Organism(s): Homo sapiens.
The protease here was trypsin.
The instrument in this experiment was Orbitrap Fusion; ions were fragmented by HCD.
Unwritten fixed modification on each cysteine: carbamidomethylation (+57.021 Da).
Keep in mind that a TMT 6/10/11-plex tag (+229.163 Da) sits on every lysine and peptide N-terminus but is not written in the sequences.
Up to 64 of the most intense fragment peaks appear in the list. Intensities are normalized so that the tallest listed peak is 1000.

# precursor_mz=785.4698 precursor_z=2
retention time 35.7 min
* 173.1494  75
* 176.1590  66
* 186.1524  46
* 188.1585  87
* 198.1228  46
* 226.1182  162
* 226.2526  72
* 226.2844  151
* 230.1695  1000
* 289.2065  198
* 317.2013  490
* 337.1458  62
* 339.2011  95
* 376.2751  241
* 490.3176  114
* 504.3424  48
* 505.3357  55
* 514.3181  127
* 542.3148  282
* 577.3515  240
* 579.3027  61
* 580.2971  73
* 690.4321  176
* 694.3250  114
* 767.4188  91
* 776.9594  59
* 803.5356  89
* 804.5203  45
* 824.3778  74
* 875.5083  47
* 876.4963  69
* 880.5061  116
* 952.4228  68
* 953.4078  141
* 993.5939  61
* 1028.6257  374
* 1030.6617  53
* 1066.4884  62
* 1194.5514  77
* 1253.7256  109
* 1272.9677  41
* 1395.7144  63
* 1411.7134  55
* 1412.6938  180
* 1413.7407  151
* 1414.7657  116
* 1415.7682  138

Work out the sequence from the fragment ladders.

Taking the precursor at m/z 785.4698 with its charge of 2+, we get a neutral mass of 1568.925 Da.

Take water plus a proton (19.018) as the start and read the y series from the C-terminus:
y1 376.2751: +357.2573 = K(+229.16)
y2 490.3176: +114.0425 = N
y3 577.3515: +87.0339 = S
y4 690.4321: +113.0806 = L/I
y 1028.6257: +338.1936 = a stretch of undetermined residues
Step from the last y ion to MH+: 541.31 = a stretch of undetermined residues

b series, N-terminal residue first, counted from a proton (1.007):
b1 317.2013: +316.1940 = S with the terminal +229.16
b3 542.3148: +225.1135 = possibly P + Q
b5 767.4188: +225.1040 = possibly P + Q
b6 880.5061: +113.0873 = L/I
b7 993.5939: +113.0878 = L/I
Taking water and the last b ion from MH+ leaves 558.33 = a stretch of undetermined residues

That gives S[gap 225.1135][gap 225.1040]LLSNK; these steps do not settle the rest. L is written for L/I.

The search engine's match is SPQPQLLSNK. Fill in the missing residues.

225.1135 Da is PQ, whose residues add up to 225.111.
225.1040 Da is PQ, whose residues add up to 225.111.
Total: 1568.929 Da calculated, 1568.925 Da from the precursor.

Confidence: very high, 99%
Fragment assignments:
| m/z | ion |
|---|---|
| 198.1228 | PQ-28 internal |
| 226.1182 | PQ internal |
| 230.1695 | tag ion |
| 289.2065 | a1 |
| 317.2013 | b1 |
| 339.2011 | PQL internal |
| 376.2751 | y1 |
| 490.3176 | y2 |
| 514.3181 | a3 |
| 542.3148 | b3 |
| 577.3515 | y3 |
| 690.4321 | y4 |
| 767.4188 | b5 |
| 776.9594 | parent-17^2 |
| 880.5061 | b6 |
| 993.5939 | b7 |
| 1028.6257 | y7 |